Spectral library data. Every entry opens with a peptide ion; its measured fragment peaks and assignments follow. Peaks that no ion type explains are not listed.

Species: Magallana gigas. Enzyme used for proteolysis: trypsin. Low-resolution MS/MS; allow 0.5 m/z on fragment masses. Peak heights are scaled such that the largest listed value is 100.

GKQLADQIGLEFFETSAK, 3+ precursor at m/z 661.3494
1128.58 | 26 = y10+
959.47 | 23 = y8+ iso1
958.48 | 61 = y8+
883.23 | 42 = b16++
854.50 | 27 = b8+
839.72 | 45 = b15++
830.51 | 58 = y7+ iso1
829.48 | 100 = y7+
789.20 | 42 = b14++
724.73 | 32 = b13++
683.44 | 31 = y6+ iso1
682.42 | 78 = y6+
621.48 | 20 = y11++
577.52 | 78 = b11++
568.50 | 24 = b11-H2O++
535.33 | 39 = y5+
513.01 | 41 = b10++
498.56 | 29 = b5+
406.34 | 31 = y4+
Assignment confidence: 90%

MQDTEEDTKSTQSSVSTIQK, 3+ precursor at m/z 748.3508
1056.72 | 7 = y19++
992.63 | 100 = y18++
983.65 | 12 = y18-H2O++
977.55 | 4 = y9+
935.09 | 20 = y17++
884.58 | 12 = y16++
850.35 | 8 = y8+ iso1
849.37 | 19 = y8+
834.55 | 5 = b15++
820.00 | 17 = y15++
762.46 | 5 = y7+
732.50 | 11 = b13-H2O++
704.87 | 10 = y19+++
698.01 | 21 = y13++ or b12++
675.37 | 6 = y6+
576.31 | 14 = y5+
489.24 | 6 = y4+
375.10 | 5 = b3+
260.12 | 4 = b2+
Assignment confidence: 99%

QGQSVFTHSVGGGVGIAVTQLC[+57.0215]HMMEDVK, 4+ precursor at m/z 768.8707
1094.82 | 19 = y21++
1050.98 | 8 = y20++
1001.75 | 100 = y19++
972.88 | 14 = y18++
944.79 | 11 = y17++
920.66 | 22 = y26+++
866.73 | 61 = y15++
858.82 | 74 = y24+++
838.21 | 9 = y14++
809.51 | 8 = y23+++
781.62 | 21 = y13++
748.23 | 11 = b7+
696.64 | 9 = y11++
Assignment confidence: 99%